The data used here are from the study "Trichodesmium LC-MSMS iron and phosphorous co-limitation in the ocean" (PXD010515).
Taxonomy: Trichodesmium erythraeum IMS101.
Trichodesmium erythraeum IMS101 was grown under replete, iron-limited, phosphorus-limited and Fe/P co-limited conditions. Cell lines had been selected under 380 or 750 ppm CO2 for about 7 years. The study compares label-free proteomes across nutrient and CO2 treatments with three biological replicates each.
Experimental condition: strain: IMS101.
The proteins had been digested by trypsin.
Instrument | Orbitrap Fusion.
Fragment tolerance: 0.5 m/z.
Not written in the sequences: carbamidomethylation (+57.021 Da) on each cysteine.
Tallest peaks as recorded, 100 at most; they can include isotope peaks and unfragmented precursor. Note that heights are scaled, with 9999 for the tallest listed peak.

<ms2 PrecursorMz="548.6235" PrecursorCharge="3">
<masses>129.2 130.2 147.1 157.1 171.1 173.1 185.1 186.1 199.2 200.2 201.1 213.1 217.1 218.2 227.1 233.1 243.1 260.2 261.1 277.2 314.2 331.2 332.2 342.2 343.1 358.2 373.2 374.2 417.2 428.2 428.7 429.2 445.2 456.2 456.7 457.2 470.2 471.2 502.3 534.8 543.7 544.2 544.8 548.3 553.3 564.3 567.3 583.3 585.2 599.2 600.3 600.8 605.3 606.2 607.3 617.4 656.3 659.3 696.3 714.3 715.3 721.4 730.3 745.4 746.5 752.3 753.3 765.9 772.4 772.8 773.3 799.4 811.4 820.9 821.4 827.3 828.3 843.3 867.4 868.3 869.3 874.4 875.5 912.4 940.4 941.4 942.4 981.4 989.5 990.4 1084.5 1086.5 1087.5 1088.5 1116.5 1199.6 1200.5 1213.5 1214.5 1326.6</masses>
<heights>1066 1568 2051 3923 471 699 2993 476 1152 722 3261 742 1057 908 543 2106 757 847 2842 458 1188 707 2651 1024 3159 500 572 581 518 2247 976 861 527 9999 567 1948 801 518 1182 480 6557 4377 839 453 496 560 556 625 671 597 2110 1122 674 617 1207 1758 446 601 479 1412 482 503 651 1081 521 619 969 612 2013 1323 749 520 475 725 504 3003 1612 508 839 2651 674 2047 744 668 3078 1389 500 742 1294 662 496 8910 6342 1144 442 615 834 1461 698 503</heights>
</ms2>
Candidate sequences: {"LAEMLPDEKDELIK": "confident"}
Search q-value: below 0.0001
From protein: Aldehyde decarbonylase (Tery_2280, Q112R8)
Residues: 62-75
Species: Trichodesmium erythraeum
Precursor neutral mass: 1642.849 Da
Fragment assignments: 147.1 y1, 157.1 a2, 185.1 b2, 243.1 y2-NH3, 260.2 y2, 314.2 b3, 373.2 y3, 417.2 a4, 428.7 y7-H2O^2, 445.2 b4, 502.3 y4, 543.7 y9^2, 600.8 y10^2, 617.4 y5, 730.3 y12^2, 745.4 y6, 746.5 y6 iso1, 765.9 y13^2, 874.4 y7, 875.5 y7 iso1, 989.5 y8, 990.4 y8 iso1, 1086.5 y9, 1087.5 y9 iso1, 1199.6 y10